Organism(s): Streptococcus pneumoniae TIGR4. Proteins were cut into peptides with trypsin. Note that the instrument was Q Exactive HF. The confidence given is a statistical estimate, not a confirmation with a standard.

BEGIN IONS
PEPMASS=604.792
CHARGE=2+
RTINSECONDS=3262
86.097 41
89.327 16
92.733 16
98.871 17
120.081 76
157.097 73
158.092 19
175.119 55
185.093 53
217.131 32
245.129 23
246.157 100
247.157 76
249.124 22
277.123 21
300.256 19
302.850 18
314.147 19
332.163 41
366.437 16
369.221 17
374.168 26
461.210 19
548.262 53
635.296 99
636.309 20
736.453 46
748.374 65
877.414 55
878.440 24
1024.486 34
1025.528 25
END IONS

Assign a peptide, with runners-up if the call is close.
* SPFELSGGQMR	confident

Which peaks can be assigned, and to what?
175.12 is y1, 548.26 is y5, 635.30 is y6, 748.37 is y7, 877.41 is y8, 1024.49 is y9, 185.09 is b2, 332.16 is b3, 461.21 is b4, 158.09 is y1-NH3, 314.15 is b3-H2O, 157.10 is a2, 245.13 is int. PF, 86.10 is imm(L/I), 120.08 is imm(F)

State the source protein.
Energy-coupling factor transporter ATP-binding protein EcfA2 (ecfA2, Q97N51), residues 142 to 152.

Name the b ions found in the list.
b2, b3 and b4.